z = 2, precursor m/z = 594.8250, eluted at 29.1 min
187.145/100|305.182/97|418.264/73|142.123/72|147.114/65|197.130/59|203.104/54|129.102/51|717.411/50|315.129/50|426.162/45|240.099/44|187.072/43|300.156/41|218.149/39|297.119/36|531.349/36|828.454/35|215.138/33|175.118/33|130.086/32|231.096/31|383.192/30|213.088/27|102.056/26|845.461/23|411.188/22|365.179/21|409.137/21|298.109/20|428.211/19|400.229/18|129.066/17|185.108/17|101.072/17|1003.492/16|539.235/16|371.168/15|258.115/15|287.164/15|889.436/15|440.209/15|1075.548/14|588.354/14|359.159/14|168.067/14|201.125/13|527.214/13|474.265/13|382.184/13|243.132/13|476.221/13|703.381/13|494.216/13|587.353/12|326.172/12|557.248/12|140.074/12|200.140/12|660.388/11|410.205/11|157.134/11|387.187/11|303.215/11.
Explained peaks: {"147.114": "y1", "218.149": "y2", "305.182": "y3", "418.264": "y4", "531.349": "y5", "660.388": "y6", "717.411": "y7", "845.461": "y8", "1075.548": "y10", "215.138": "b2", "129.102": "y1-H2O", "130.086": "y1-NH3", "200.140": "y2-H2O", "201.125": "y2-NH3", "828.454": "y8-NH3", "197.130": "b2-H2O", "326.172": "b3-H2O", "187.145": "a2", "297.119": "int(EQG-H2O)", "300.156": "int(GEI)", "315.129": "int(EQG)", "428.211": "int(QGEI)", "102.056": "E immonium"}
Candidates:
1) ITEQGEIISAK (high, 99%)
Modified residues: none
Elemental formula: C51H89N13O19
Theoretical neutral mass: 1187.6398 Da
Error: -3.6 ppm
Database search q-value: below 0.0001
From protein: Phosphoenolpyruvate carboxylase (ppc, P12880)
Residues: 643-653

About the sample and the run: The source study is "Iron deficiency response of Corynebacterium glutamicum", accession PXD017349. Organism(s): Corynebacterium glutamicum ATCC 13032. The sample: strain: ATCC 13032; genotype: wild type; material: cells; medium: glucose minimal medium; time: late exponential phase; treatment: regular iron; dose: 36 µM iron. Proteins were digested with trypsin. The peptides were measured on TripleTOF 6600.